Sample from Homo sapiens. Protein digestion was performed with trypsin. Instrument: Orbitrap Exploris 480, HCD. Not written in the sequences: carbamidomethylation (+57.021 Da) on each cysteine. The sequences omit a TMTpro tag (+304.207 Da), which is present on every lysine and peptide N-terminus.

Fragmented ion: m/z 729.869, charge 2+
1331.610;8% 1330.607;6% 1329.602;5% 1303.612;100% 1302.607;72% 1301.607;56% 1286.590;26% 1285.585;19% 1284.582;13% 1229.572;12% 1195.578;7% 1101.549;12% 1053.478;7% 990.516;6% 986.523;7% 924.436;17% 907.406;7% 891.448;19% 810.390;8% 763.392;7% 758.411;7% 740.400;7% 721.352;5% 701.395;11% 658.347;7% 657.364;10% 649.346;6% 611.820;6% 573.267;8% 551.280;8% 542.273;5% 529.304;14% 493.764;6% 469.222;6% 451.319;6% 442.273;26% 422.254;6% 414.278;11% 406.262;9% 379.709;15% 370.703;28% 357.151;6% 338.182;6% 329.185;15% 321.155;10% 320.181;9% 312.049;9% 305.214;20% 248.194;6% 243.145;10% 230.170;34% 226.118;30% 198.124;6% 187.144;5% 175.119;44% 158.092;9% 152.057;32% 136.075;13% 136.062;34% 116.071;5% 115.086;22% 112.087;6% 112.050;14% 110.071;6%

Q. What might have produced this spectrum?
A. {"TENGGQVMYR": 0.99}

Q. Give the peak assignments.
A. 112.087 (imm. R-NH3); 136.075 (imm. Y); 158.092 (y1-NH3+); 175.119 (y1+); 305.214 (intact tag); 321.155 (y2-NH3+); 338.182 (y2+); 406.262 (b1+); 469.222 (y3+); 649.346 (b3+); 721.352 (parent-NH3++); 763.392 (b5+); 810.390 (y7+); 891.448 (b6+); 907.406 (y8-NH3+); 924.436 (y8+); 990.516 (b7+); 1053.478 (y9+)

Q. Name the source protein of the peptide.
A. Upstream stimulatory factor 1 (USF1, P22415), residues 53 to 62.

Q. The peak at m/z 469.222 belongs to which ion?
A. The signal at m/z 469.222 corresponds to y3+, namely the last 3 residues (MYR), charge 1+.